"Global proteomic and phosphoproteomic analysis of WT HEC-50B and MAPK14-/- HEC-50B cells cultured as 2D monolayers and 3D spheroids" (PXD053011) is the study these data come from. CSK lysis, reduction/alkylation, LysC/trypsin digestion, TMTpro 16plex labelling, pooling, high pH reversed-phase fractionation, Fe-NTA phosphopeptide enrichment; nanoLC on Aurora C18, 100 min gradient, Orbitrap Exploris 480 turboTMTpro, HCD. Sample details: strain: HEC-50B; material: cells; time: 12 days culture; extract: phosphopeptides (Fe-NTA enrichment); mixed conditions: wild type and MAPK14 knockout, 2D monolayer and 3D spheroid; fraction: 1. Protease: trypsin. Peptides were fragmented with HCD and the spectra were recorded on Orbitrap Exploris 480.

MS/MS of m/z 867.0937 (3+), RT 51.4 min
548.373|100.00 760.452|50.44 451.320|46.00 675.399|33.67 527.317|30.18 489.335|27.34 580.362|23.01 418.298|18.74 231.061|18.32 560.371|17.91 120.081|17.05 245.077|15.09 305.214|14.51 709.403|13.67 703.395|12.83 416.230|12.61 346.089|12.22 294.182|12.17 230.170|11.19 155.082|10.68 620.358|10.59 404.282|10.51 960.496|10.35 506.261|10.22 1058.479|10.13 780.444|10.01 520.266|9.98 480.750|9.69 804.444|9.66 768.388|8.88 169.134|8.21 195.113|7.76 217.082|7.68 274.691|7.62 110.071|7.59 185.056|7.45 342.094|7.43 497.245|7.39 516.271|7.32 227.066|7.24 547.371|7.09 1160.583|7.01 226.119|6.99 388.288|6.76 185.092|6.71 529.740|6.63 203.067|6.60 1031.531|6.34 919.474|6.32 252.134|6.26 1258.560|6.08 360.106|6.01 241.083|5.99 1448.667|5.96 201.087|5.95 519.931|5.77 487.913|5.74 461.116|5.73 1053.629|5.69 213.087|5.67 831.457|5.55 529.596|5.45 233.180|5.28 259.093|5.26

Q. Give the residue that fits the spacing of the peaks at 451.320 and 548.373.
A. The residue mass of proline (P) is 97.053, which matches the gap of 97.053.

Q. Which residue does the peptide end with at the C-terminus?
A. Lysine, symbol K.

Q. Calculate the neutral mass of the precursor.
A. Subtract 1.00728 from the m/z and multiply the result by 3: 2598.259 Da.

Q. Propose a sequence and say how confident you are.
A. [TMTpro]-VTDT[Phospho]QEAEC[Carbamidomethyl]AGPPVPDPK[TMTpro], probability 98%

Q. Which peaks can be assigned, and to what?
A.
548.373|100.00[y2] 760.452|50.44[y4] 451.320|46.00[y1] 675.399|33.67[?] 527.317|30.18[y7^2+] 489.335|27.34[?] 580.362|23.01[?] 418.298|18.74[?] 231.061|18.32[?] 560.371|17.91[?] 120.081|17.05[?] 245.077|15.09[?] 305.214|14.51[intact tag] 709.403|13.67[?] 703.395|12.83[b4-H3PO4] 416.230|12.61[?] 346.089|12.22[?] 294.182|12.17[int. PPV] 230.170|11.19[?] 155.082|10.68[?] 620.358|10.59[b3] 404.282|10.51[b1] 960.496|10.35[b6-H3PO4] 506.261|10.22[int. PPVPD] 1058.479|10.13[b6] 780.444|10.01[?] 520.266|9.98[?] 480.750|9.69[?] 804.444|9.66[?] 768.388|8.88[?] 169.134|8.21[?] 195.113|7.76[?] 217.082|7.68[?] 274.691|7.62[y2^2+] 110.071|7.59[?] 185.056|7.45[?] 342.094|7.43[?] 497.245|7.39[?] 516.271|7.32[?] 227.066|7.24[?] 547.371|7.09[?] 1160.583|7.01[b8-H3PO4] 226.119|6.99[int. AGP] 388.288|6.76[?] 185.092|6.71[?] 529.740|6.63[?] 203.067|6.60[?] 1031.531|6.34[b7-H3PO4] 919.474|6.32[?] 252.134|6.26[int. GPP] 1258.560|6.08[b8] 360.106|6.01[?] 241.083|5.99[?] 1448.667|5.96[b11-H3PO4] 201.087|5.95[?] 519.931|5.77[?] 487.913|5.74[?] 461.116|5.73[?] 1053.629|5.69[y7] 213.087|5.67[?] 831.457|5.55[b5-H3PO4] 529.596|5.45[?] 233.180|5.28[?] 259.093|5.26[?]

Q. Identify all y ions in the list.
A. y1, y2, y4 and y7.

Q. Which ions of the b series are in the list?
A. b1, b3, b6 and b8.